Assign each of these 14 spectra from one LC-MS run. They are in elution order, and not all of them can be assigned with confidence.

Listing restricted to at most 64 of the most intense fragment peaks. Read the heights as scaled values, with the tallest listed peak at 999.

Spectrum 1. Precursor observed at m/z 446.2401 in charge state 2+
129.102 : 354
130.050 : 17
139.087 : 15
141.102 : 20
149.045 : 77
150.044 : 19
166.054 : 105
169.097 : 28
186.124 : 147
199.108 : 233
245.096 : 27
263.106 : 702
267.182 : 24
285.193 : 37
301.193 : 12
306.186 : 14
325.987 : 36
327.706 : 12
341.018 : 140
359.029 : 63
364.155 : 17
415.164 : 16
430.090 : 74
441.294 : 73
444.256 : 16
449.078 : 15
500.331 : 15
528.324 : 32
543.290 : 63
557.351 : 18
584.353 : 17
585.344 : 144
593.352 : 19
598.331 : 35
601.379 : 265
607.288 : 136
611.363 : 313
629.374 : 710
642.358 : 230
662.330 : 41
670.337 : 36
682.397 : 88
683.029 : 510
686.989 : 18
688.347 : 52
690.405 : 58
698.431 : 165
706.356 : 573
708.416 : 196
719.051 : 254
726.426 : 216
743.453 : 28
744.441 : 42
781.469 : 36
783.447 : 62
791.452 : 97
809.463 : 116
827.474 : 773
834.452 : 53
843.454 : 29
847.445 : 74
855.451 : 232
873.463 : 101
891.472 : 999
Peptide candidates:
* GKVRSTPM(ox)	secure
Calculated mass: 890.4644 Da
Source protein: PDZK1-interacting protein 1 (PDZK1IP1, Q13113)
Taxon: Homo sapiens
Neutral mass: 890.466 Da
Order taken from the database: none
Fragment annotation:
m/z 166.054: y1
m/z 169.097: b2-NH3
m/z 186.124: b2
m/z 199.108: y2-CH4SO
m/z 245.096: y2-H2O
m/z 263.106: y2
m/z 267.182: b3-H2O
m/z 285.193: b3
m/z 306.186: b6-H2O 2+
m/z 364.155: y3
m/z 441.294: b4
m/z 444.256: internal VRST
m/z 500.331: a5
m/z 528.324: b5
m/z 543.290: y5-CH4SO
m/z 601.379: a6
m/z 607.288: y5
m/z 611.363: b6-H2O
m/z 629.374: b6
m/z 642.358: y6-CH4SO
m/z 688.347: y6-H2O
m/z 698.431: a7
m/z 706.356: y6
m/z 708.416: b7-H2O
m/z 726.426: b7
m/z 834.452: y7
m/z 891.472: precursor

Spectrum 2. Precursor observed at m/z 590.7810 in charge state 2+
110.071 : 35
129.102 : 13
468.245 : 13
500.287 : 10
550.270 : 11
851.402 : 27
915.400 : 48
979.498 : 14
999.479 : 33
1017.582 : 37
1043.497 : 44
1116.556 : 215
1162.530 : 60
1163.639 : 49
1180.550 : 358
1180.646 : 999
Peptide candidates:
* HKNRTNM(ox)TY	probable
Calculated mass: 1179.5455 Da
Source protein: Transcription factor ETV6 (ETV6, P41212)
Taxon: Homo sapiens
Neutral mass: 1179.547 Da
Order taken from the database: N3-T8
Fragment annotation:
m/z 110.071: imm(H)
m/z 851.402: y7-CH4SO
m/z 915.400: y7
m/z 979.498: y8-CH4SO
m/z 999.479: b8
m/z 1043.497: y8
m/z 1180.550: precursor

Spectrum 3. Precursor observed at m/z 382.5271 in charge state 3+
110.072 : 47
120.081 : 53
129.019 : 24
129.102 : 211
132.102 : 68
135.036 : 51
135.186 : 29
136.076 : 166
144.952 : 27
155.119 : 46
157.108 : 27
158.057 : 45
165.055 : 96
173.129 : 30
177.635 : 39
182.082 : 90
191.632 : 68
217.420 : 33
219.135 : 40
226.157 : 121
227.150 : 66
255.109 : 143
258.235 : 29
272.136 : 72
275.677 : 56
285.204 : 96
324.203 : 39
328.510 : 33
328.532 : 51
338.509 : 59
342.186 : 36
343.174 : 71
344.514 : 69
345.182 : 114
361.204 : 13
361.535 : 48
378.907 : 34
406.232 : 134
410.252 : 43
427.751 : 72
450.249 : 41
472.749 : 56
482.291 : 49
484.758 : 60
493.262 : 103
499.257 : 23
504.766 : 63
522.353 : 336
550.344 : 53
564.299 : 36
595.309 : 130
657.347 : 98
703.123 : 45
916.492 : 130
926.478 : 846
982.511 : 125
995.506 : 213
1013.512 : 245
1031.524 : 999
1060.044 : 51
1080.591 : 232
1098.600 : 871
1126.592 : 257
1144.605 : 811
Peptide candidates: unassigned
Neutral mass: 1144.559 Da

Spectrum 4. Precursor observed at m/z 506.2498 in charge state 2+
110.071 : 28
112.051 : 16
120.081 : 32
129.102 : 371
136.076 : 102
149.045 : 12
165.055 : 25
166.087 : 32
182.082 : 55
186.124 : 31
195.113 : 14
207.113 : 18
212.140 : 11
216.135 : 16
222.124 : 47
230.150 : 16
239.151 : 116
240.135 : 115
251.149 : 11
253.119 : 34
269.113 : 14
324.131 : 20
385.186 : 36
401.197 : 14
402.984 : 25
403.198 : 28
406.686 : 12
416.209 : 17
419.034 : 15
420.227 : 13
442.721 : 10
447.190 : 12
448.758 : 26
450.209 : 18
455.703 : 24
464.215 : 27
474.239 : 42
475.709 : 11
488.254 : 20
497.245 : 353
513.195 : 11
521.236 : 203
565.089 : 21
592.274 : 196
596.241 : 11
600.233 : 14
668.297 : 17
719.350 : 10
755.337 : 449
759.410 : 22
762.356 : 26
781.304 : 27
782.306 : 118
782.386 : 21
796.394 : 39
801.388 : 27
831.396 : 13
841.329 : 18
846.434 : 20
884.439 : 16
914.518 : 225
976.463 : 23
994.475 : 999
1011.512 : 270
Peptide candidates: no peptide assigned
Neutral mass: 1010.485 Da

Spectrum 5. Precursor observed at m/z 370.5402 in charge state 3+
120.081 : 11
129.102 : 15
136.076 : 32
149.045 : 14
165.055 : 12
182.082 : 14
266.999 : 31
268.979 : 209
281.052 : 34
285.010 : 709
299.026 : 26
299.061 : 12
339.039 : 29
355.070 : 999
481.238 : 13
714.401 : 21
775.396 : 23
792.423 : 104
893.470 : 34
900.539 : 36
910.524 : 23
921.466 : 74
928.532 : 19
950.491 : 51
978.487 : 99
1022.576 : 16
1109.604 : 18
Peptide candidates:
* SKRDARLTY	favoured
Neutral mass: 1108.599 Da
Fragment annotation:
m/z 136.076: imm(Y)
m/z 182.082: y1
m/z 714.401: b6
m/z 900.539: a8
m/z 910.524: b8-H2O
m/z 928.532: b8
m/z 1022.576: y8
m/z 1109.604: precursor

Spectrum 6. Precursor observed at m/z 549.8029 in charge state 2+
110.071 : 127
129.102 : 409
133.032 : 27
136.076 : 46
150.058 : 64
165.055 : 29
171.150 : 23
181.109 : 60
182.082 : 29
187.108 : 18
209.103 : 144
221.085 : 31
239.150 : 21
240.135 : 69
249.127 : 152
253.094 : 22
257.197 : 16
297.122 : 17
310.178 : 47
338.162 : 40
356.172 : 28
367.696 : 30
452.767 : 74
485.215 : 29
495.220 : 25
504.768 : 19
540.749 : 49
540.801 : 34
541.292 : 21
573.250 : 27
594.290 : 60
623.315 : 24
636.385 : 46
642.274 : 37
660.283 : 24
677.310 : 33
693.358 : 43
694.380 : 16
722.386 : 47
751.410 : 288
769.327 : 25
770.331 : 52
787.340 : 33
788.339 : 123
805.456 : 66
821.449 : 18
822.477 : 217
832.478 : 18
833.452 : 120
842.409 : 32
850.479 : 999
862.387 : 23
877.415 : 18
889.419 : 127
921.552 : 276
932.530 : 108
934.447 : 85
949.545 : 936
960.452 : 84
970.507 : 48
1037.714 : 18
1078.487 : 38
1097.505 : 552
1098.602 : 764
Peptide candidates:
* KKIEHDVVM	secure
Calculated mass: 1097.5903 Da
Source protein: Leydig cell tumor 10 kDa protein homolog (C19orf53, Q9UNZ5)
Taxon: Homo sapiens
Neutral mass: 1097.591 Da
Order taken from the database: I3-H5
Fragment annotation:
m/z 110.071: imm(H)
m/z 150.058: y1
m/z 249.127: y2
m/z 253.094: internal HD
m/z 257.197: b2
m/z 367.696: b6-NH3 2+
m/z 495.220: internal IEHD
m/z 540.801: precursor-H2O 2+
m/z 541.292: precursor-NH3 2+
m/z 636.385: b5
m/z 751.410: b6
m/z 833.452: b7-NH3
m/z 842.409: y7
m/z 850.479: b7
m/z 921.552: a8
m/z 949.545: b8
m/z 970.507: y8
m/z 1098.602: precursor

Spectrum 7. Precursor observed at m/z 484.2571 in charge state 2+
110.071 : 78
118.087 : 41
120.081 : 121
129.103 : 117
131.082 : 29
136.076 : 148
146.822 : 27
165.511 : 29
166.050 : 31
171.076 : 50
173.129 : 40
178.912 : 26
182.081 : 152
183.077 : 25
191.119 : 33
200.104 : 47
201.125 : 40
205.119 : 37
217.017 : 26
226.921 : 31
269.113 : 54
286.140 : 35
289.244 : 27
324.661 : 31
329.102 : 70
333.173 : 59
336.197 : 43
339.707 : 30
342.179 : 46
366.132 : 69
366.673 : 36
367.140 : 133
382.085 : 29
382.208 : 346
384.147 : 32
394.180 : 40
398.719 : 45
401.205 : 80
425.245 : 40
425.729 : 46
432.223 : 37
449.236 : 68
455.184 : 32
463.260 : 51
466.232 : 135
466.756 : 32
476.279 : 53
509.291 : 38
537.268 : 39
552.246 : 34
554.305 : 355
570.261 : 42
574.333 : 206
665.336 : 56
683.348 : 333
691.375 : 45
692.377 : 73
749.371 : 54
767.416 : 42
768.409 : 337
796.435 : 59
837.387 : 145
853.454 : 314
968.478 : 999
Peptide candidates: none found
Neutral mass: 966.500 Da

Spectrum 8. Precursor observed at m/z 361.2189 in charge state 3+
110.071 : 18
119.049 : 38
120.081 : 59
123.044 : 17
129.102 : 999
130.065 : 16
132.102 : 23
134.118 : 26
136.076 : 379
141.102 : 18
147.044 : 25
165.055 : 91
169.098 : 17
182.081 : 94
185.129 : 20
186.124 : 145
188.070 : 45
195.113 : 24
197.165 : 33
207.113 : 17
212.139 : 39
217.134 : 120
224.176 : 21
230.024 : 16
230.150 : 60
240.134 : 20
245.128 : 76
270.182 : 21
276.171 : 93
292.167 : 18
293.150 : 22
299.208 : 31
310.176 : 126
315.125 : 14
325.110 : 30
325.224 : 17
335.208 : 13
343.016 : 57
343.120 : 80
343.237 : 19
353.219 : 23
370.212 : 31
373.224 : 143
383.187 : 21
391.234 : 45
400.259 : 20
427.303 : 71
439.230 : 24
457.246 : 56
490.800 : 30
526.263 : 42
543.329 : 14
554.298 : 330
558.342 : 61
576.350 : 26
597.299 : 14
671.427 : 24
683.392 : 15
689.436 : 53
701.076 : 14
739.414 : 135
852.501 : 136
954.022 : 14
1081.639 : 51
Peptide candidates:
* TKLGKPFKY	secure
Calculated mass: 1080.6332 Da
Source protein: Dynein light chain Tctex-type 1 (DYNLT1, P63172)
Taxon: Homo sapiens
Neutral mass: 1080.635 Da
Order taken from the database: none
Fragment annotation:
m/z 120.081: imm(F)
m/z 136.076: imm(Y)
m/z 182.081: y1
m/z 212.139: b2-H2O
m/z 230.150: b2
m/z 292.167: y2-H2O
m/z 293.150: y2-NH3
m/z 299.208: internal KLG
m/z 310.176: y2
m/z 325.224: b3-H2O
m/z 343.237: b3
m/z 370.212: y6 2+
m/z 373.224: internal KPF
m/z 400.259: b4
m/z 427.303: internal KLGK
m/z 457.246: y3
m/z 490.800: y8 2+
m/z 554.298: y4
m/z 739.414: y6
m/z 852.501: y7
m/z 1081.639: precursor

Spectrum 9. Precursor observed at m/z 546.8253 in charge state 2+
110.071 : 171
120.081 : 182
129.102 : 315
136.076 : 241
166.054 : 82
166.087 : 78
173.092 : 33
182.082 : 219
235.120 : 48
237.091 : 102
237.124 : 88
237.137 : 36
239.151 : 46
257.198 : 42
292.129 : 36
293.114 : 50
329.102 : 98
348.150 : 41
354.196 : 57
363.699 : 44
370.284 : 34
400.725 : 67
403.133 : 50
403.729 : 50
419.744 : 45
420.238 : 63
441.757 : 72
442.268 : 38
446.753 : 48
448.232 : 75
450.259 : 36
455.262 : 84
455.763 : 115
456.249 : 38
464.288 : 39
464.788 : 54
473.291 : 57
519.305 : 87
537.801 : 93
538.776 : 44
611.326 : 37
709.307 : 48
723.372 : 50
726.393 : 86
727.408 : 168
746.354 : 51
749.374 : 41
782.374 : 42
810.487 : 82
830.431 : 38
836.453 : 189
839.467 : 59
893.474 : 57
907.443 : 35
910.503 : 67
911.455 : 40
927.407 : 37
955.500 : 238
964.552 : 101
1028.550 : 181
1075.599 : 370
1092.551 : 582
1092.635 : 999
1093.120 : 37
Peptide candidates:
* KKISDKLNF	probable
Calculated mass: 1091.6339 Da
Source protein: Sortilin-related receptor (SORL1, Q92673)
Taxon: Homo sapiens
Neutral mass: 1091.636 Da
Order taken from the database: S4-N8
Fragment annotation:
m/z 120.081: imm(F)
m/z 166.087: y1
m/z 257.198: b2
m/z 370.284: b3
m/z 464.288: b8 2+
m/z 723.372: y6
m/z 836.453: y7
m/z 964.552: y8

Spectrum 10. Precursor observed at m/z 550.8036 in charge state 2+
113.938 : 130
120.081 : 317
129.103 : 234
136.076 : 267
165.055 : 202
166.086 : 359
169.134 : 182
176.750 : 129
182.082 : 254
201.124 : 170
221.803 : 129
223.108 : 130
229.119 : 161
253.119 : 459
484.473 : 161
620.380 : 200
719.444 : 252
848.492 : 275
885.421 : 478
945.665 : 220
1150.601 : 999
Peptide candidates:
* KKYTVVESF	probable
Calculated mass: 1099.5914 Da
Source protein: Tetratricopeptide repeat protein 39B (TTC39B, Q5VTQ0)
Taxon: Homo sapiens
Neutral mass: 1099.593 Da
Order taken from the database: K1-V5
Fragment annotation:
m/z 120.081: imm(F)
m/z 136.076: imm(Y)
m/z 166.086: y1
m/z 253.119: y2
m/z 620.380: b5
m/z 719.444: b6
m/z 848.492: b7

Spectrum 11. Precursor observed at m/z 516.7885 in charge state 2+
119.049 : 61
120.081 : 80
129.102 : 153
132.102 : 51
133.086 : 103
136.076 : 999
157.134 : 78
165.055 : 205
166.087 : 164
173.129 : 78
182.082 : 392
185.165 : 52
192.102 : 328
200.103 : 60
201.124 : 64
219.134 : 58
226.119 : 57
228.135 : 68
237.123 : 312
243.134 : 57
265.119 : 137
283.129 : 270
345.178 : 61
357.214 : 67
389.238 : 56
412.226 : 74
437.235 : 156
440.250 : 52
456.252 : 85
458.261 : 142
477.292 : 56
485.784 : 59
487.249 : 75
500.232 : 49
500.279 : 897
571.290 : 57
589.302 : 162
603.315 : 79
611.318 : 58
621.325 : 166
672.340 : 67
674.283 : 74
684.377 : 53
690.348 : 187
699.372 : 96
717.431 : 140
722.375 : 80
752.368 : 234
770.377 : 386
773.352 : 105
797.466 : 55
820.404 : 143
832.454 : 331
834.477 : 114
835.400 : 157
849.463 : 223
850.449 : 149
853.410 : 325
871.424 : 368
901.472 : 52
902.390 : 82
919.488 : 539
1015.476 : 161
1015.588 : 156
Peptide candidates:
* ISDTQRISL	probable
Calculated mass: 1031.5611 Da
Source protein: Flotillin-2 (FLOT2, Q14254)
Taxon: Homo sapiens
Neutral mass: 1031.562 Da
Order taken from the database: T4-I7
Fragment annotation:
m/z 132.102: y1
m/z 173.129: a2
m/z 201.124: b2
m/z 219.134: y2
m/z 717.431: y6
m/z 832.454: y7
m/z 901.472: b8
m/z 919.488: y8
Likely co-fragmented peptide: YTDKIMTY, 2+, precursor 517.75. Ions: y1 182.082, b2 265.119, y2 283.129, b5 621.325, b6 752.368, y6 770.377, b7 853.410, y7 871.424

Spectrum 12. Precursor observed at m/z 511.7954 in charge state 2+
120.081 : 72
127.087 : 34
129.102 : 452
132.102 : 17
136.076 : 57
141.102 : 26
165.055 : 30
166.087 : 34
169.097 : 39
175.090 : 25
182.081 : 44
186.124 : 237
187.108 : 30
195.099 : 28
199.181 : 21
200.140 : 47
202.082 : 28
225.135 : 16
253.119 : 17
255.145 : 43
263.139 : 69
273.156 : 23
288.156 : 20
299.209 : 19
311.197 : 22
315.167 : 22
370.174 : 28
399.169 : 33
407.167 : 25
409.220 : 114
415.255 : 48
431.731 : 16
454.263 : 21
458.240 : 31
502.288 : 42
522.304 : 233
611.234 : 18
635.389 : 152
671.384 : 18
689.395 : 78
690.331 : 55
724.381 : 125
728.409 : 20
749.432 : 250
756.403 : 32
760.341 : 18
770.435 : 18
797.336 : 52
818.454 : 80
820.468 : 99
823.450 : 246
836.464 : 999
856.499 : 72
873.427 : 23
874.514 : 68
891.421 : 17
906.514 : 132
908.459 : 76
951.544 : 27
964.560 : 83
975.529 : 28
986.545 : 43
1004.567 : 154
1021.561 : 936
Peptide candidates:
* AKVGTRLMF	uncertain
Neutral mass: 1021.576 Da
Fragment annotation:
m/z 120.081: imm(F)
m/z 166.087: y1
m/z 200.140: b2
m/z 299.209: b3
m/z 724.381: y6
m/z 823.450: y7
m/z 951.544: y8
Likely co-fragmented peptide: GKSNLLSRF, 2+, precursor 511.29. Ions: b2 186.124, b3 273.156, y3 409.220, y4 522.304, y5 635.389, y6 749.432, y7 836.464, b8 856.499, y8 964.560

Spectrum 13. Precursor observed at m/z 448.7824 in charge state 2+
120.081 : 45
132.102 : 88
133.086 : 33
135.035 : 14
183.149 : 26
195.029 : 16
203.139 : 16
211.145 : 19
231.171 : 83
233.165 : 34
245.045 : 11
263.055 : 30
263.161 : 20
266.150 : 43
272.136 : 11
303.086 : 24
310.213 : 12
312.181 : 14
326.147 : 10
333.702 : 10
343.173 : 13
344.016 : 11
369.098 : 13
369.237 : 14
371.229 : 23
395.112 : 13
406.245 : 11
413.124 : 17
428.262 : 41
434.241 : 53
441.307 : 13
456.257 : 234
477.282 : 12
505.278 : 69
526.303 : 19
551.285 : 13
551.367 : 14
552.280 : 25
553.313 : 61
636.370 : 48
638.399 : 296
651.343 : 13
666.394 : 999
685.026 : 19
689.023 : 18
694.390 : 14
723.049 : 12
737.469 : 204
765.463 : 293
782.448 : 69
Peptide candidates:
* DRAIPLVL	probable
Calculated mass: 895.5491 Da
Source protein: Serine/threonine-protein phosphatase CPPED1 (CPPED1, Q9BRF8)
Taxon: Homo sapiens
Neutral mass: 895.550 Da
Order taken from the database: D1-R2
Fragment annotation:
m/z 132.102: y1
m/z 183.149: internal IP-CO
m/z 211.145: internal IP
m/z 231.171: y2
m/z 272.136: b2
m/z 310.213: internal PLV
m/z 326.147: b3-NH3
m/z 333.702: b6 2+
m/z 343.173: b3
m/z 428.262: a4
m/z 441.307: y4
m/z 456.257: b4
m/z 553.313: b5
m/z 638.399: a6
m/z 666.394: b6
m/z 737.469: a7
m/z 765.463: b7

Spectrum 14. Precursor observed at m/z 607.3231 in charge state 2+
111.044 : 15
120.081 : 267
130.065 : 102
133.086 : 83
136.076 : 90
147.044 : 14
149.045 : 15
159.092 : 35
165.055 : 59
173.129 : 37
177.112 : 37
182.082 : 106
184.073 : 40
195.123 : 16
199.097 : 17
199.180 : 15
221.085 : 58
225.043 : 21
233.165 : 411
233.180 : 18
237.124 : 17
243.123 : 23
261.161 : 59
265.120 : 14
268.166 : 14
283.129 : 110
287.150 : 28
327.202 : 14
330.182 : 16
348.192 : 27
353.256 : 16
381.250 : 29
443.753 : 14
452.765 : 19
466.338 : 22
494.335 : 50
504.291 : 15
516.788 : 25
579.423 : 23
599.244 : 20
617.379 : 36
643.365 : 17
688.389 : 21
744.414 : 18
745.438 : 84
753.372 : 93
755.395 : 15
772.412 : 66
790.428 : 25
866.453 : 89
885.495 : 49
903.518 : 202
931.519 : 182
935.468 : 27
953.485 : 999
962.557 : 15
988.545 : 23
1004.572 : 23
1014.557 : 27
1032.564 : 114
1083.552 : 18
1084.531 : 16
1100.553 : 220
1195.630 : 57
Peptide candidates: no confident match
Neutral mass: 1212.632 Da

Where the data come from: The sample comes from Homo sapiens. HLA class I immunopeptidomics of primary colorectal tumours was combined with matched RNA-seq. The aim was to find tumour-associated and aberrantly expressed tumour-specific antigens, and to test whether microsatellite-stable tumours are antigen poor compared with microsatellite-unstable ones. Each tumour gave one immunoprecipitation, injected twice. No enzymatic digestion preceded the measurement of these peptides. Analysis was carried out on Orbitrap Ascend.